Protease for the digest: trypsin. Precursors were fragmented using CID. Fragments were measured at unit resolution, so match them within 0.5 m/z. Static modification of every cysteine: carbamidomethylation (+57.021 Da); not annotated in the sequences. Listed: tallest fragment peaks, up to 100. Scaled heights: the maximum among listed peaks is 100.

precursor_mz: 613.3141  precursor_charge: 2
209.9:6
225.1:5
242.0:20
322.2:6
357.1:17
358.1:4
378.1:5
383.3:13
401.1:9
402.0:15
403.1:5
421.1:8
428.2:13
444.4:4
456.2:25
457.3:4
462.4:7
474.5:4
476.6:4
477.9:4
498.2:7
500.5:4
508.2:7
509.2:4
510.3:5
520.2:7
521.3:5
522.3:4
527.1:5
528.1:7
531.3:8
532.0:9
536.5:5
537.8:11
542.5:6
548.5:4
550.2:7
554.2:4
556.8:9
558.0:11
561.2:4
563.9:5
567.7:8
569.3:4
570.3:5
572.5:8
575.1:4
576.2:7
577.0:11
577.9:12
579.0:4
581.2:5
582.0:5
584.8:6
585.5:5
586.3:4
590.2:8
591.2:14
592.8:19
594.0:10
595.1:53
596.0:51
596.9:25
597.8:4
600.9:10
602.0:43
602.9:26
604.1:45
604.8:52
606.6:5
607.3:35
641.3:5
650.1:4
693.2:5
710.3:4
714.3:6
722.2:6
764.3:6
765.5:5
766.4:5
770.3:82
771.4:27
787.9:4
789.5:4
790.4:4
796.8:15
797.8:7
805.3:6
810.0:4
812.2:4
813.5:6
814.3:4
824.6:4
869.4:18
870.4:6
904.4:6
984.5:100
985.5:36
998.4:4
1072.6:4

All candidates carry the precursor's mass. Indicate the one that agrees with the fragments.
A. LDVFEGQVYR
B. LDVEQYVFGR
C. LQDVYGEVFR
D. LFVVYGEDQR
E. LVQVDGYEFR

Answer: C
Matched ions (b and y): 3 for A, 5 for B, 13 for C, 2 for D and 3 for E.

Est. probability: 99%
Ion assignments:
- b2-NH3, 225.1
- b2, 242.0
- y2, 322.2
- b3, 357.1
- b3 isotope, 358.1
- y3, 421.1
- a4, 428.2
- b4, 456.2
- b4 isotope, 457.3
- y4, 550.2
- y9++, 556.8
- y5-NH3, 590.2
- precursor-H2O++, 604.1
- y5, 607.3
- y6, 770.3
- y6 isotope, 771.4
- b7, 805.3
- y7, 869.4
- y7 isotope, 870.4
- b8, 904.4
- y8, 984.5
- y8 isotope, 985.5